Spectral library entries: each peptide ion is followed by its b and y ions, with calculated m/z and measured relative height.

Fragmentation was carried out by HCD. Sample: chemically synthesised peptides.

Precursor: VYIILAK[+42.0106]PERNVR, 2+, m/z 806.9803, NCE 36
175.119 34 y_1
263.139 100 b_2
376.223 55 b_3
385.717 4 y_6++
388.230 4 y_3
470.770 2 y_7++
489.307 16 b_4
506.288 4 y_8++
544.331 10 y_4
562.830 3 y_9++
602.391 3 b_5
619.372 14 y_10++
675.914 14 y_11++
757.446 15 y_12++
770.427 17 y_6
940.532 9 y_7
1011.569 15 y_8
1124.653 17 y_9
1237.738 9 y_10
1350.822 4 y_11

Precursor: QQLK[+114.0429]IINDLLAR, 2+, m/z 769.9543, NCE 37
175.119 18 y_1
246.156 9 y_2
257.124 14 b_2
359.240 8 y_3
370.208 7 b_3
472.324 41 y_4
585.354 3 y_9++
587.351 12 y_5
612.346 1 b_4
641.896 1 y_10++
701.394 44 y_6
814.478 91 y_7
927.562 100 y_8
1169.700 37 y_9
1282.784 31 y_10

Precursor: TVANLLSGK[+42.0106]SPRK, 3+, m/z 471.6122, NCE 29
147.113 9 y_1
201.123 38 b_2
272.160 5 b_3
357.716 4 y_6++
400.267 8 y_3
401.233 16 y_7++
457.775 25 y_8++
487.299 15 y_4
499.287 3 b_5
514.317 16 y_9++
571.338 15 y_10++
606.857 100 y_11++
656.391 7 y_12++
657.404 7 y_5
714.426 36 y_6
801.458 96 y_7
914.542 35 y_8
1027.626 6 y_9

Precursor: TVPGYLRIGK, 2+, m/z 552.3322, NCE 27
201.123 6 b_2
452.274 100 y_8++
806.488 2 y_7
903.541 16 y_8

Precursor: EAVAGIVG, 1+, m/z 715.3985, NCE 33
175.108 26 y_2
201.087 45 b_2
288.192 3 y_3
300.155 55 b_3
345.213 4 y_4
371.193 40 b_4
416.250 4 y_5
428.214 100 b_5
541.298 62 b_6
640.366 5 b_7

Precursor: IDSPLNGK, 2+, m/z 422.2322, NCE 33
147.113 44 y_1
204.134 39 y_2
216.134 5 y_4++
229.118 73 b_2
264.661 20 y_5++
316.150 5 b_3
318.177 78 y_3
413.203 11 b_4
431.261 27 y_4
528.314 97 y_5
615.346 100 y_6
730.373 82 y_7

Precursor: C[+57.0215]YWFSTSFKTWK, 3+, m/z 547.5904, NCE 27
147.113 12 y_1
324.101 30 b_2
333.192 5 y_2
355.205 3 y_5++
398.721 7 y_6++
434.240 8 y_3
449.245 8 y_7++
492.761 28 y_8++
510.181 12 b_3
562.335 9 y_4
566.295 62 y_9++
657.249 5 b_4
659.335 100 y_10++
709.403 11 y_5
740.867 16 y_11++
796.435 12 y_6
897.483 7 y_7
984.515 28 y_8
1131.583 10 y_9

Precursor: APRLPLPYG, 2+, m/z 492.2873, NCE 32
169.097 2 b_2
239.103 10 y_2
268.171 8 b_5++
324.713 3 b_6++
325.198 3 b_3
336.155 30 y_3
373.240 12 b_7++
438.282 6 b_4
535.335 5 b_5
648.419 100 b_6

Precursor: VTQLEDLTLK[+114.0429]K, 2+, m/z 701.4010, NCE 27
147.113 18 y_1
201.123 21 b_2
329.182 35 b_3
389.251 29 y_2
442.266 19 b_4
480.772 1 y_7++
502.335 21 y_3
571.309 11 b_5
601.343 39 y_9++
603.382 42 y_4
651.867 55 y_10++
686.336 8 b_6
716.466 25 y_5
799.420 6 b_7
831.493 60 y_6
900.467 3 b_8
960.536 100 y_7
1013.551 2 b_9
1073.620 86 y_8
1201.679 26 y_9
1255.689 5 b_10
1302.726 5 y_10

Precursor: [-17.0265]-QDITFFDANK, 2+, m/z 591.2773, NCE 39
147.113 56 y_1
227.066 21 b_2
261.156 76 y_2
332.193 61 y_3
340.150 23 b_3
441.198 80 b_4
447.220 64 y_4
594.288 100 y_5
741.357 39 y_6
842.404 21 y_7

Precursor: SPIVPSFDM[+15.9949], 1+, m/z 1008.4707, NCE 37
166.053 44 y_1
185.092 100 b_2
281.080 68 y_2
298.176 98 b_3
397.245 17 b_4
428.149 25 y_3
515.181 11 y_4
612.233 43 y_5
711.302 2 y_6

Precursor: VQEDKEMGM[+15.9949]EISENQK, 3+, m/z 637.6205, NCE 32
147.113 27 y_1
228.134 46 b_2
275.171 8 y_2
357.177 8 b_3
389.214 16 y_3
518.257 12 y_4
605.289 100 y_5
718.373 31 y_6
720.329 18 y_12++
729.341 8 b_6
777.842 14 y_13++
842.364 61 y_14++
847.416 20 y_7
906.393 15 y_15++
1051.472 15 y_9
1182.513 8 y_10

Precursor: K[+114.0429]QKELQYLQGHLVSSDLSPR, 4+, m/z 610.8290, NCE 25
175.119 8 y_1
272.172 10 y_2
337.677 5 y_6++
359.204 30 y_3
371.204 14 b_2
435.246 37 b_6++
470.256 8 y_13+++
472.288 31 y_4
489.928 33 b_11+++
516.777 33 b_7++
524.611 10 y_14+++
527.623 41 b_12+++
560.646 31 b_13+++
573.319 20 b_8++
584.309 22 y_11++
587.315 19 y_5
589.656 19 b_14+++
604.992 38 y_16+++
628.341 13 b_4
648.339 43 y_12++
657.009 13 b_16+++
674.347 21 y_6
690.704 11 y_18+++
704.881 60 y_13++
733.390 8 y_19+++
734.389 24 b_11++
741.425 13 b_5
761.379 61 y_7
786.412 100 y_14++
790.931 9 b_12++
840.465 13 b_13++
850.442 17 y_15++
860.447 26 y_8
869.484 12 b_6
985.010 21 b_16++